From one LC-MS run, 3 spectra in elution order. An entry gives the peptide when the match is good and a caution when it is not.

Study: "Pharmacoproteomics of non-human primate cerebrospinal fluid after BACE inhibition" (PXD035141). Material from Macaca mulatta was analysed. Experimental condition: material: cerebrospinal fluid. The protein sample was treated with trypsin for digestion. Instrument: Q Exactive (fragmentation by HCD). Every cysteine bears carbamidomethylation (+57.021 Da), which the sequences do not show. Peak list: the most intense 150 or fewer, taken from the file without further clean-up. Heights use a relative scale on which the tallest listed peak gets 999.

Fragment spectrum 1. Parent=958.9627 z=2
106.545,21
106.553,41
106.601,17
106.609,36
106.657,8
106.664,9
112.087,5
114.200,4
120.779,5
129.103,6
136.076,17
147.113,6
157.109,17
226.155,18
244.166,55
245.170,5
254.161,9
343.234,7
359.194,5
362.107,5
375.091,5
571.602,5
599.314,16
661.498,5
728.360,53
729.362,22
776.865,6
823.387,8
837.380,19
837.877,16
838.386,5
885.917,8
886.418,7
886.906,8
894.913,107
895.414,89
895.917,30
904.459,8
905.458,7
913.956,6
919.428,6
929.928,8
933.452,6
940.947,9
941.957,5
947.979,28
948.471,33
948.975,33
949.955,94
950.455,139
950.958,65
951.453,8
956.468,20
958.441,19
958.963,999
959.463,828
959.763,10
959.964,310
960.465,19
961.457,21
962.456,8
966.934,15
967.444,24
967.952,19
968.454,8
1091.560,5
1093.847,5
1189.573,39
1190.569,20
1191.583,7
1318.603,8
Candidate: unidentified

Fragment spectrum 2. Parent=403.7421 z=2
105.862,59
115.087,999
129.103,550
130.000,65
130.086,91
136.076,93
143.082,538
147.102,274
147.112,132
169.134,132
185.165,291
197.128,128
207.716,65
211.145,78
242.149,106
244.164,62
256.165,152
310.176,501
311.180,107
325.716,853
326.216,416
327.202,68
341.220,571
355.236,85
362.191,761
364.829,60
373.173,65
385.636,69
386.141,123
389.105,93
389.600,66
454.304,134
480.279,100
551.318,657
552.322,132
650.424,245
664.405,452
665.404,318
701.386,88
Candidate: (+43.01)-VLAAVYK - fairly high, 90%
Mods: carbamylation on the N-terminus | Calculated mass: 805.4698 Da | Explained intensity: 52% | Order not fixed by the main ion series: A4-V5
Peak labels: 147.11: y1 | 310.18: y2 | 480.28: y4 | 551.32: y5 | 664.41: y6 | 143.08: b1 | 256.17: b2 | 327.20: b3 | 129.10: y1-H2O | 130.09: y1-NH3 | 115.09: a1 | 242.15: int(AAV) | 355.24: int(LAAV) | 136.08: Y immonium | 311.18: y2 iso1 | 552.32: y5 iso1 | 665.40: y6 iso1

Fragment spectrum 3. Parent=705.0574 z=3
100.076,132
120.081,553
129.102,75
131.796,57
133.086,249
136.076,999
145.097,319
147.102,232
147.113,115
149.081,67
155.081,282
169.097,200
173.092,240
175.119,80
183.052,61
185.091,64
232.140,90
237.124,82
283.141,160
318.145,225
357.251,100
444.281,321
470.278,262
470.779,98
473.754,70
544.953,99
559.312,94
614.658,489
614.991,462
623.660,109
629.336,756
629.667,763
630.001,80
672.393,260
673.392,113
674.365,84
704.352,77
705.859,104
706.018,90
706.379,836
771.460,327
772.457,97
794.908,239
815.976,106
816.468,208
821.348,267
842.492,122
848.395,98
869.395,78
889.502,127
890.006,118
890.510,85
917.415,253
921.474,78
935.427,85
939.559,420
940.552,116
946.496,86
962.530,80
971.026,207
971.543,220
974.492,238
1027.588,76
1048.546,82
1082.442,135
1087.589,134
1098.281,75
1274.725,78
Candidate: unassigned